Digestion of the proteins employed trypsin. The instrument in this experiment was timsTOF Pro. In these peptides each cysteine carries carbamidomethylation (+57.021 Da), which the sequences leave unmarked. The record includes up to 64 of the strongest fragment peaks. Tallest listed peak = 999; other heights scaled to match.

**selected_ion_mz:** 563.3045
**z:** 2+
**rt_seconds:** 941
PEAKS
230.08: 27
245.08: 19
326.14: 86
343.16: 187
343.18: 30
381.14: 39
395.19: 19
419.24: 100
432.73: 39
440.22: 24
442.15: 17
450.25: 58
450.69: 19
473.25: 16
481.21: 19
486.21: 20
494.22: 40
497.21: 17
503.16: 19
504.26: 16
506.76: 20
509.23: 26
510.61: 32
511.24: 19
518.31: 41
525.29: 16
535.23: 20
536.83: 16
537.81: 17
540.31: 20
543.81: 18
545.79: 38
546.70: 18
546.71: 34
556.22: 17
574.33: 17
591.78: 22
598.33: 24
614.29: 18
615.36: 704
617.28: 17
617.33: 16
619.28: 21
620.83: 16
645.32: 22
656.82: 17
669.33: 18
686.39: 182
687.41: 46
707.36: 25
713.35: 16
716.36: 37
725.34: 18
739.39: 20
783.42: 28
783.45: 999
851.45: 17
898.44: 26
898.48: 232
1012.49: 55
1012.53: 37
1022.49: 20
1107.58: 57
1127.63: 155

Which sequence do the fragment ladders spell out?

The precursor ion at m/z 563.3045 carries charge 2+, so its neutral mass is 1124.594 Da.

Reading the y ions from the C-terminus, with water plus a proton (19.018) as the start:
y 419.24: +400.22 = a gap, not read here
y 518.31: +99.07 = V
y 615.36: +97.05 = P
y 686.39: +71.03 = A
y 783.45: +97.06 = P
y 898.48: +115.03 = D
y 1012.53: +114.05 = N
From the end of the y ladder to the whole peptide (MH+): 113.07 = L/I

From a start of one proton (1.007), the b ions read from the N-terminal end:
b 343.16: +342.15 = a gap, not read here
b 440.22: +97.06 = P
b 511.24: +71.02 = A
b 707.36: +196.12 = possibly P + V
MH+ - H2O - last b ion: 400.23 = a gap, not read here

The steps fix LNDPAPV[gap 400.22], where a mass stands for residues that they leave open. L stands for leucine or isoleucine, which have the same mass.

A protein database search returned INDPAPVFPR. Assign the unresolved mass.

400.22 = FPR (calculated 400.222)
The whole peptide comes to 1124.598 Da, against 1124.594 measured.

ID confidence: very high
Ions assigned: 230.08 is internal ND | 326.14 is b3-NH3 | 343.16 is b3 | 419.24 is y3 | 440.22 is b4 | 494.22 is b5-NH3 | 506.76 is y9++ | 511.24 is b5 | 518.31 is y4 | 598.33 is y5-NH3 | 615.36 is y5 | 686.39 is y6 | 707.36 is b7 | 783.45 is y7 | 898.48 is y8 | 1012.53 is y9